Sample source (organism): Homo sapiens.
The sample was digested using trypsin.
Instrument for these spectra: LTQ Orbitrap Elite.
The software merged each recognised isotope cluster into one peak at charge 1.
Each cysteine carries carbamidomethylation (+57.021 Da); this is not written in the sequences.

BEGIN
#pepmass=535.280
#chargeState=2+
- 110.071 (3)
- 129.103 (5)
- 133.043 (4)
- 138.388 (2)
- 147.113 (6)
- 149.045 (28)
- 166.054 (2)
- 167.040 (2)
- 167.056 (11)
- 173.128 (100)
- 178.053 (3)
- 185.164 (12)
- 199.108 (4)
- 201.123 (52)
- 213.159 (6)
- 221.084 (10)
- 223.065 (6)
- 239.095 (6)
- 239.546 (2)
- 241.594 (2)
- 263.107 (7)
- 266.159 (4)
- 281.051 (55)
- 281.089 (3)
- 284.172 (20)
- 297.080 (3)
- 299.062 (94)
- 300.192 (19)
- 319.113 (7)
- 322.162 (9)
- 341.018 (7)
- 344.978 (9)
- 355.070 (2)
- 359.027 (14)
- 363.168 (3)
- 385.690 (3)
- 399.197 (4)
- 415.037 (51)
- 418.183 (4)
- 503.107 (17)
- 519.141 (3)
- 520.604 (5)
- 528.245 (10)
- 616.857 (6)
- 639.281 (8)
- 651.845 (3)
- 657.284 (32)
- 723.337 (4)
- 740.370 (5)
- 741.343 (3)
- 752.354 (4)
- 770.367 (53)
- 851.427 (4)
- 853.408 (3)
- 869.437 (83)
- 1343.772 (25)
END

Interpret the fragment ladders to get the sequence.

Precursor record: m/z 535.280 | charge 2+ | neutral mass 1068.545 Da.

Reading the y ions from the C-terminus, with water plus a proton (19.018) as the start:
y1 147.113: +128.095 = K
y2 284.172: +137.059 = H
y3 399.197: +115.025 = D
y4 528.245: +129.048 = E
y5 657.284: +129.039 = E
y6 770.367: +113.083 = L/I
y7 869.437: +99.070 = V
Last y -> MH+ (whole peptide): 200.12 = possibly L/I + S, or T + V (order not shown)

b series, reading in from the N-terminus, initial value a proton (1.007):
b2 201.123: +200.116 = possibly L/I + S, or T + V (order not shown)
b3 300.192: +99.069 = V

Sequence with mass gaps: [200.116 Da]VLEEDHK. Mass does not tell L from I, so L stands for either.

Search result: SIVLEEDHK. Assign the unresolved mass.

SI weighs 200.116, for the gap of 200.116.
Total: 1068.545 Da calculated, 1068.545 Da from the precursor.

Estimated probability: 0.99
Explained peaks:
147.113: y1
284.172: y2
399.197: y3
528.245: y4
657.284: y5
770.367: y6
385.690: y6(2+)
869.437: y7
201.123: b2
300.192: b3
129.103: y1-H2O
266.159: y2-H2O
752.354: y6-H2O
851.427: y7-H2O
173.128: a2
185.164: int. IV-CO
213.159: int. IV
110.071: immonium H